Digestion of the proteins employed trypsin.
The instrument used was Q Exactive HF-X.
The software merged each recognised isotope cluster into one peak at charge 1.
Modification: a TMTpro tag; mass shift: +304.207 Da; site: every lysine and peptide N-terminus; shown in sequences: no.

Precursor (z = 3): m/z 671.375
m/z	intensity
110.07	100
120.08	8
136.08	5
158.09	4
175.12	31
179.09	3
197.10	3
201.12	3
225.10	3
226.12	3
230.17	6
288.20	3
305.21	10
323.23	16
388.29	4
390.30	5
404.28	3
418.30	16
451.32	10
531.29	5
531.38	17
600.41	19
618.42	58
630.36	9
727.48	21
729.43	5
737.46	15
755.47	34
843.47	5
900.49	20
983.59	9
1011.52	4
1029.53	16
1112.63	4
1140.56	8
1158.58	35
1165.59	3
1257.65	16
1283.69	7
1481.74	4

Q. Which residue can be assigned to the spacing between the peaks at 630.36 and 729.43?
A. Difference 99.07, in line with valine (V) (residue mass 99.07).

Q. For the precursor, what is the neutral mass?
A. Mass (neutral) 2011.103 Da, computed as (m/z − 1.00728) × 3.

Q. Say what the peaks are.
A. 110.07: imm(H), 158.09: y1-NH3, 175.12: y1, 197.10: int SH-CO, 201.12: int LS, 225.10: int SH, 305.21: cleaved tag, 390.30: a1, 418.30: b1, 531.29: y4, 531.38: b2, 600.41: b3-H2O, 618.42: b3, 630.36: y5, 727.48: a4, 729.43: y6, 737.46: b4-H2O, 755.47: b4, 843.47: y7, 900.49: y8, 983.59: b6, 1011.52: y9-H2O, 1029.53: y9, 1112.63: b7, 1140.56: y10-H2O, 1158.58: y10, 1257.65: y11, 1283.69: b9, 1481.74: y13

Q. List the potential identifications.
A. ILSHVEEGNVVQLDR (confidence 0.99)

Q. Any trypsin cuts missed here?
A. The peptide contains none.

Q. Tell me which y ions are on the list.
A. y1, y4, y5, y6, y7, y8, y9, y10, y11 and y13.

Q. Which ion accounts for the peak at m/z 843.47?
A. For m/z 843.47, the assignment is y7: the last 7 residues (NVVQLDR), charge 1+.